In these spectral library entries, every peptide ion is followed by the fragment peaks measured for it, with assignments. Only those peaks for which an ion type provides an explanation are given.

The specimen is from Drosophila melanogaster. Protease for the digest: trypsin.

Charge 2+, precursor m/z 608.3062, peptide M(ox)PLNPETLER
[744.392,100] <y6>,
[858.435,58] <y7>,
[576.308,36] <precursor-CH4SO²⁺>,
[175.119,26] <y1>,
[971.516,19] <y8>,
[294.183,16] <b3-CH4SO>,
[245.097,15] <b2>,
[518.292,15] <y4>,
[181.098,14] <b2-CH4SO>,
[372.699,13] <y6²⁺>,
[358.181,13] <b3>,
[408.227,12] <b4-CH4SO>,
[1068.573,11] <y9>
Assignment confidence: 0.99